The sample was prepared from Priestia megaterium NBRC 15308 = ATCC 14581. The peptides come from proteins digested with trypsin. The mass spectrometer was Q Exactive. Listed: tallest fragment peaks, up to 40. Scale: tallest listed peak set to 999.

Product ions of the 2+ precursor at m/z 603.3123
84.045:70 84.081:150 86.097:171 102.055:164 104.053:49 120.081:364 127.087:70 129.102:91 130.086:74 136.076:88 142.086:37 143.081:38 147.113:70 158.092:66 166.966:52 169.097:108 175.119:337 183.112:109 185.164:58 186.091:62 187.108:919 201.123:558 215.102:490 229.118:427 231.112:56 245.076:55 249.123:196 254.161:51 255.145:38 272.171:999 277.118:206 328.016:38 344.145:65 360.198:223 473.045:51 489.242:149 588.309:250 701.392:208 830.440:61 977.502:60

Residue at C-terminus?
Arginine, written R.

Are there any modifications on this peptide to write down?
No, none to report.

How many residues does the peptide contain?
It has 10 residues.

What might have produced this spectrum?
VEFEIVEGQR
How sure: 99%
Competing matches: none found

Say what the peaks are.
201.123,a2
229.118,b2
120.081,immonium F
175.119,y1
588.309,y5
360.198,y3
701.392,y6
86.097,immonium L/I
102.055,immonium E
489.242,y4
84.045,immonium E-H2O
158.092,y1-NH3
830.440,y7
977.502,y8

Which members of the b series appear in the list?
b2.

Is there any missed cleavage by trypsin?
No missed cleavages.